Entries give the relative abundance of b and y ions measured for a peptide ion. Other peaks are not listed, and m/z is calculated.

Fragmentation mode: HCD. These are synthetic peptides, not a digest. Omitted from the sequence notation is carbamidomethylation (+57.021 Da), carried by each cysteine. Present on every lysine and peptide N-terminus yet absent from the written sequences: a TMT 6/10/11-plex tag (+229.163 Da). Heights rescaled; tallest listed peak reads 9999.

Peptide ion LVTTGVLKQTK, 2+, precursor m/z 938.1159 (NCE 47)
343.254:9999 "b1"
376.276:1800 "y1"
442.323:4499 "b2"
477.323:1700 "y2"
543.370:1899 "b3"
605.382:1000 "y3"
616.411:300 "y7^2"
644.418:1100 "b4"
701.440:3200 "b5"
800.508:1700 "b6"
913.592:600 "b7"
962.640:700 "y4"
1075.724:400 "y5"
1231.814:200 "y7"
1332.861:200 "y8"

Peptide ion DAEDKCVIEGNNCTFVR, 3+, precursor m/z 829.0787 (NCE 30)
175.119:6401 "y1"
274.187:700 "y2"
345.197:5000 "b1"
416.234:800 "b2"
509.284:1600 "b5^2"
522.303:500 "y4"
545.277:1800 "b3"
589.300:5600 "b6^2"
638.834:7699 "b7^2"
660.304:7699 "b4"
682.334:800 "y5"
695.376:7299 "b8^2"
759.897:7699 "b9^2"
788.408:1700 "b10^2"
845.430:1999 "b11^2"
902.451:2099 "b12^2"
910.420:600 "y7"
913.466:9999 "y13^2"
967.441:3798 "y8"
970.980:1600 "y14^2"
1032.990:900 "b14^2"
1071.020:2300 "y16^2"
1096.484:4099 "y9"
1106.524:1100 "b15^2"
1156.059:3200 "b16^2"
1209.568:3100 "y10"
1308.636:1000 "y11"

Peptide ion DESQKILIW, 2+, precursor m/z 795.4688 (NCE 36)
205.097:300 "y1"
318.181:200 "y2"
345.197:1100 "b1"
474.240:700 "b2"
523.798:4199 "b5^2"
561.272:500 "b3"
580.340:6401 "b6^2"
636.882:9999 "b7^2"
689.330:700 "b4"
693.424:3899 "b8^2"
901.607:300 "y5"
1046.588:500 "b5"
1159.672:300 "b6"
1245.740:400 "y8"
1272.756:200 "b7"

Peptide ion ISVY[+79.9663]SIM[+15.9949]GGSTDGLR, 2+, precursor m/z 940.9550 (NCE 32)
175.119:1899 "y1"
288.203:300 "y2"
343.254:5400 "b1"
345.224:9999 "y3"
430.286:2199 "b2"
460.251:700 "y4"
529.355:1400 "b3"
561.299:400 "y5"
648.331:300 "y6"
705.353:300 "y7"
762.374:1100 "y8"
772.384:800 "b4"
859.416:500 "b5"
972.500:1100 "b6"
1109.526:300 "y11"
1119.536:600 "b7"
1352.555:200 "y12"
1536.685:700 "b12"
1538.656:1000 "y14"
1706.791:300 "b14"

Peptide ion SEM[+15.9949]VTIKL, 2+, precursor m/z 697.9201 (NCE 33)
317.202:4199 "b1"
446.245:7997 "b2"
489.360:7299 "y2"
593.280:2400 "b3"
602.444:4199 "y3"
632.373:9999 "b7^2"
692.349:2300 "b4"
703.492:7201 "y4"
793.396:1400 "b5"
802.560:2900 "y5"
906.480:1899 "b6"
949.595:1000 "y6"
1078.638:700 "y7"

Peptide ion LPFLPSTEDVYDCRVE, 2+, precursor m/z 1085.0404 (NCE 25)
343.254:9999 "b1"
440.307:200 "b2"
563.261:5497 "y4"
587.375:800 "b3"
678.288:300 "y5"
700.460:4099 "b4"
735.314:200 "y12^2"
791.856:300 "y13^2"
841.351:200 "y6"
913.917:1800 "y15^2"
940.419:1600 "y7"
961.980:500 "b14^2"
1011.514:800 "b15^2"
1055.446:300 "y8"
1114.635:200 "b8"
1229.661:900 "b9"
1328.730:100 "b10"
1469.621:1000 "y12"
1606.820:500 "b12"
1826.827:500 "y15"

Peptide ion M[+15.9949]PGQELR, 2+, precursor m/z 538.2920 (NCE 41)
175.119:8500 "y1"
288.203:4699 "y2"
350.193:500 "y6^2"
377.206:2099 "b1"
417.246:400 "y3"
531.280:900 "b3"
545.304:500 "y4"
602.326:1000 "y5"
659.338:400 "b4"
699.378:9999 "y6"
788.381:900 "b5"

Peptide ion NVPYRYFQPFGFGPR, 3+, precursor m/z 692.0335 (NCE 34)
175.119:2593 "y1"
272.172:741 "y2"
329.193:1111 "y3"
344.213:5185 "b1"
389.206:370 "y7^2"
430.253:2221 "b5^2"
443.282:8886 "b2"
476.262:370 "y4"
511.785:370 "b6^2"
533.283:2221 "y5"
585.319:1111 "b7^2"
649.348:4814 "b8^2"
680.352:2221 "y6"
686.352:1482 "y11^2"
697.875:741 "b9^2"
703.398:1482 "b4"
771.409:1482 "b10^2"
777.404:9999 "y7"
799.919:3703 "b11^2"
816.410:3332 "y13^2"
865.944:1482 "y14^2"
873.454:1111 "b12^2"
901.964:1482 "b13^2"
905.463:2221 "y8"
950.491:1111 "b14^2"
1052.531:2593 "y9"
1169.630:370 "b7"
1215.595:2593 "y10"
1297.689:741 "b8"

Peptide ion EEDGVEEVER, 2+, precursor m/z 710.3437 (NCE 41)
175.119:9999 "y1"
304.162:900 "y2"
359.213:2199 "b1"
403.230:2600 "y3"
488.255:1500 "b2"
532.273:1999 "y4"
603.282:5000 "b3"
660.304:4599 "b4"
661.315:1400 "y5"
759.372:4099 "b5"
760.384:1100 "y6"
817.405:8100 "y7"
888.415:4499 "b6"
932.432:1100 "y8"
1017.457:4299 "b7"
1061.475:1100 "y9"
1116.526:600 "b8"
1245.568:1000 "b9"

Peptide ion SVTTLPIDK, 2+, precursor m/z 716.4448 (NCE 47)
317.202:9999 "b1"
376.276:7797 "y1"
416.271:4099 "b2"
491.303:1899 "y2"
517.318:4299 "b3"
604.387:400 "y3"
618.366:3401 "b4"
701.440:2800 "y4"
731.450:700 "b5"
814.524:200 "y5"

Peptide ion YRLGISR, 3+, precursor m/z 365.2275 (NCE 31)
175.119:5600 "y1"
188.121:400 "y3^2"
262.151:5097 "y2"
273.174:500 "y5^2"
275.171:4299 "b2^2"
331.713:200 "b3^2"
360.224:1800 "b4^2"
375.235:2300 "y3"
393.234:2800 "b1"
416.766:1200 "b5^2"
432.257:9999 "y4"
460.282:2600 "b6^2"
545.341:3999 "y5"

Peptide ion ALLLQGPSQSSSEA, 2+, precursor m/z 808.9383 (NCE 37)
219.098:300 "y2"
301.207:2099 "b1"
306.130:400 "y3"
393.162:100 "y4"
414.291:5200 "b2"
527.375:9999 "b3"
640.460:8700 "b4"
768.518:8700 "b5"
792.337:100 "y8"
825.540:6298 "b6"
849.358:100 "y9"
1009.624:1100 "b8"
1137.683:500 "b9"
1224.715:200 "b10"

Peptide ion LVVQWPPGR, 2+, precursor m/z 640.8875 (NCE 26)
175.119:2500 "y1"
343.254:4099 "b1"
426.246:3999 "y4"
442.323:2400 "b2"
541.391:2400 "b3"
612.325:3401 "y5"
669.450:4099 "b4"
740.384:2199 "y6"
839.452:4899 "y7"
855.529:9999 "b5"
938.521:7201 "y8"
1106.656:1500 "b8"

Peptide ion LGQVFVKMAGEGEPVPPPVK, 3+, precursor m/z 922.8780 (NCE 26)
335.228:400 "y4^2"
343.254:500 "b1"
376.276:900 "y1"
383.755:4199 "y5^2"
481.815:400 "y7^2"
528.334:200 "b3"
572.397:600 "y3"
615.902:300 "b7^2"
627.403:200 "b4"
669.450:1100 "y4"
681.423:400 "b8^2"
716.941:800 "b9^2"
745.452:300 "b10^2"
766.502:8197 "y5"
809.973:1800 "b11^2"
838.484:600 "b12^2"
903.005:9999 "b13^2"
947.547:300 "y14^2"
951.532:600 "b14^2"
962.624:2600 "y7"
1001.066:8900 "b15^2"
1070.616:300 "y16^2"
1148.688:300 "y9"
1212.690:300 "y19^2"